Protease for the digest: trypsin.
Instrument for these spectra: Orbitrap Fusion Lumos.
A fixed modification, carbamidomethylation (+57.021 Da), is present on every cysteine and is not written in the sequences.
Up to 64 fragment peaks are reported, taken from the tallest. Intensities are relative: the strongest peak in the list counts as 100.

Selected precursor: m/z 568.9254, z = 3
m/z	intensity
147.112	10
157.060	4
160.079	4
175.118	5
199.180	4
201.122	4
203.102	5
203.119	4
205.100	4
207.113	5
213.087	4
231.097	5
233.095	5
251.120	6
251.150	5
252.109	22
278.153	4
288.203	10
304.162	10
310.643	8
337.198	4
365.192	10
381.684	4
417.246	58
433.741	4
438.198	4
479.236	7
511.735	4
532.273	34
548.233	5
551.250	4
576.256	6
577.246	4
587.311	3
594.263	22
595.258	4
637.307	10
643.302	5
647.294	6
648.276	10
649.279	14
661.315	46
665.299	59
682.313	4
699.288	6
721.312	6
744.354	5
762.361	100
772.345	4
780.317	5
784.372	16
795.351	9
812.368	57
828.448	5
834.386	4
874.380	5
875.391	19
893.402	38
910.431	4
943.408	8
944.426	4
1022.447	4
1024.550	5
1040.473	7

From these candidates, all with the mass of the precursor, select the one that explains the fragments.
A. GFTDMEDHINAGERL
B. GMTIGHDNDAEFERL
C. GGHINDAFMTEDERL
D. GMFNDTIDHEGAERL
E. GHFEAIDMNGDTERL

C, namely GGHINDAFMTEDERL. Number of matched b and y ions: 3 for A, 2 for B, 15 for C, 2 for D and 3 for E.

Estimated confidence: 0.99
What each peak is: [(203.102, "internal-TE-CO"), (205.100, "internal-MT-CO"), (213.087, "internal-TE-H2O"), (231.097, "internal-TE"), (233.095, "internal-MT"), (251.150, "internal-HI"), (252.109, "b3"), (288.203, "y2"), (337.198, "a4"), (365.192, "b4"), (381.684, "y6++"), (417.246, "y3"), (438.198, "y7-H2O++"), (479.236, "b5"), (511.735, "y8-H2O++"), (532.273, "y4"), (576.256, "b6-H2O"), (594.263, "b6"), (637.307, "a7"), (643.302, "y5-H2O"), (647.294, "b7-H2O"), (648.276, "b7-NH3"), (661.315, "y5"), (665.299, "b7"), (744.354, "y6-H2O"), (762.361, "y6"), (784.372, "a8"), (812.368, "b8"), (875.391, "y7-H2O"), (893.402, "y7"), (943.408, "b9"), (1040.473, "y8")]